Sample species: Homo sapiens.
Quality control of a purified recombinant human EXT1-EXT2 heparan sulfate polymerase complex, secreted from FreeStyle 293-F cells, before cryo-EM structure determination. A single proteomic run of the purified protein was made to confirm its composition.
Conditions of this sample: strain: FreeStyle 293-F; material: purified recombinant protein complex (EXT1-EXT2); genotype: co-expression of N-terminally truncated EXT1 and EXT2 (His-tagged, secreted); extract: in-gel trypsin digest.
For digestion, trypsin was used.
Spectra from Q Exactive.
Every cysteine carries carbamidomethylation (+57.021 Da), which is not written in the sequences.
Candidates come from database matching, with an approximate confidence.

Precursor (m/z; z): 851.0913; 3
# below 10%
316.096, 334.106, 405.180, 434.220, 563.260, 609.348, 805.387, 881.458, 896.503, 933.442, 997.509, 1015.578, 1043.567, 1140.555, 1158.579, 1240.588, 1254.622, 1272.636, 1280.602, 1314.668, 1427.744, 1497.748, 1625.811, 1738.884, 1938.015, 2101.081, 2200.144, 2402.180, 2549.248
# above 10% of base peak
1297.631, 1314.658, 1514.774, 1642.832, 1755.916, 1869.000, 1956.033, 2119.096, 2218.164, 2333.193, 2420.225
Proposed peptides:
#1 MSDVYSILQSIPQRQIEEMQR (prob. 0.99)
Molecular formula: C108H179N31O36S2
Theoretical neutral mass: 2550.2570 Da
Precursor mass error: -1.9 ppm
Protein: Exostosin-2 (EXT2, Q93063)
Measured neutral mass: 2550.252 Da
Fragment ions: 316.10 b3-H2O; 334.11 b3; 434.22 y3; 563.26 y4; 805.39 y6; 933.44 y7; 1158.58 y19-NH3^2; 1297.63 y10-NH3; 1314.66 y10; 1427.74 y11; 1497.75 y12-NH3; 1514.77 y12; 1625.81 y13-NH3; 1642.83 y13; 1738.88 y14-NH3; 1755.92 y14; 1869.00 y15; 1938.02 y16-H2O; 1956.03 y16; 2101.08 y17-H2O; 2119.10 y17; 2200.14 y18-H2O; 2218.16 y18; 2333.19 y19; 2420.23 y20